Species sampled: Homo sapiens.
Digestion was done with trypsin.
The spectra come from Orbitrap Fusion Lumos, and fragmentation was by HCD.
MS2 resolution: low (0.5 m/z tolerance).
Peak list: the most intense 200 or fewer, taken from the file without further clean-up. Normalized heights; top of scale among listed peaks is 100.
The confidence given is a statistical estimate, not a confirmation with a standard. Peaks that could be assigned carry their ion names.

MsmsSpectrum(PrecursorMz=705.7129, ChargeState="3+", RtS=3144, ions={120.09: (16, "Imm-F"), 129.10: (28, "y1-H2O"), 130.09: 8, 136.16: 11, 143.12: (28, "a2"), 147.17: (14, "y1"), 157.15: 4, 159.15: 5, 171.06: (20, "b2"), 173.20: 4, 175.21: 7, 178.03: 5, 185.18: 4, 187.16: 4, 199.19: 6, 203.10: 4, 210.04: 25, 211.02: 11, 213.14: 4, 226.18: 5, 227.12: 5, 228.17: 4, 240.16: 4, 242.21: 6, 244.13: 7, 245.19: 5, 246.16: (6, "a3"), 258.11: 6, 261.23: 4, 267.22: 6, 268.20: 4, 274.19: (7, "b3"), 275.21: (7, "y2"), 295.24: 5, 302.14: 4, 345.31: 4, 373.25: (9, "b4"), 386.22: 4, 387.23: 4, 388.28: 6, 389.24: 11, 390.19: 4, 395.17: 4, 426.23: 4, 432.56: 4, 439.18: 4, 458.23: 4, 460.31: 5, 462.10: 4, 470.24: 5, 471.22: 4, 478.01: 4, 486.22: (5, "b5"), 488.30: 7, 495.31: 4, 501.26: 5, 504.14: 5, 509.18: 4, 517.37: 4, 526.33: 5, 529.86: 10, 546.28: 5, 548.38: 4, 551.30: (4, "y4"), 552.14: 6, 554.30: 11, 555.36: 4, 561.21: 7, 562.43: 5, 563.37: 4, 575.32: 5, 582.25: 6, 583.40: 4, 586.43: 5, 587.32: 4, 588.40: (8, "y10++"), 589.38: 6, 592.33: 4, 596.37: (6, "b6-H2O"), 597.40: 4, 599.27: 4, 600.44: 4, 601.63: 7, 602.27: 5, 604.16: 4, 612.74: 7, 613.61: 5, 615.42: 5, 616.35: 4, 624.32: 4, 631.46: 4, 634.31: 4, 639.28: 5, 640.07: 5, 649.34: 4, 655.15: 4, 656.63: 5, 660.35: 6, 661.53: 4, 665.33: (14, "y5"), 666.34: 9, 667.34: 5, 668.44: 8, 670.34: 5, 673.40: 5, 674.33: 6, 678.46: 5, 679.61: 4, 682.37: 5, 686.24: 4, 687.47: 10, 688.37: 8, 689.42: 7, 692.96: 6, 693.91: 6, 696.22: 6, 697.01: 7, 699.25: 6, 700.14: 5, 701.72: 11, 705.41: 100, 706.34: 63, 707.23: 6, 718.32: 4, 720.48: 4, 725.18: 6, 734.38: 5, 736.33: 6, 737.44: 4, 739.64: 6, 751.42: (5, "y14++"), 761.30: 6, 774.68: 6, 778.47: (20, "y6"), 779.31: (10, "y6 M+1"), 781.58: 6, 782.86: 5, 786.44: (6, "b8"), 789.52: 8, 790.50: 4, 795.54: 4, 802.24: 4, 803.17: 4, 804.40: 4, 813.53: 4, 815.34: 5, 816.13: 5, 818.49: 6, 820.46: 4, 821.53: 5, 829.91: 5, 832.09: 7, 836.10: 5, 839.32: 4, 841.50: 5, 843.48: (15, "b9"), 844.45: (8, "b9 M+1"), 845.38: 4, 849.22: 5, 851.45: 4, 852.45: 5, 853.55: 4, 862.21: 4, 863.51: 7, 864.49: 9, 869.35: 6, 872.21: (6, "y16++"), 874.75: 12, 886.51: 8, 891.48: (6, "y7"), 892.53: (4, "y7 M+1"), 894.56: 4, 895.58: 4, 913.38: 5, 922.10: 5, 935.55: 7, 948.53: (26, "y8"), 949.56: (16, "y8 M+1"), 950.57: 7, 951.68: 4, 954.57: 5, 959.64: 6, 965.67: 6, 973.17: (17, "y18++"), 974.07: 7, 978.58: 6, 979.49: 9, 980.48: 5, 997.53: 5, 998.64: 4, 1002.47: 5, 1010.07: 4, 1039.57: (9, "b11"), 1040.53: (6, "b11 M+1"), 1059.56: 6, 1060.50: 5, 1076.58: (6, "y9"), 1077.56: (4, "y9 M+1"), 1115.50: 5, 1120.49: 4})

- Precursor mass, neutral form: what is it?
  Neutral mass: 2114.117 Da; formula: (m/z − 1.00728) × 3.

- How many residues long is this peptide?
  Peptide length = 20 residues.

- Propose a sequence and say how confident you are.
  {"AVCVLKGDGPVQGIINFEQK": "99%"}

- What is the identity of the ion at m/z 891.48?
  That peak, m/z 891.48, is y7: the last 7 residues (IINFEQK), charge 1+.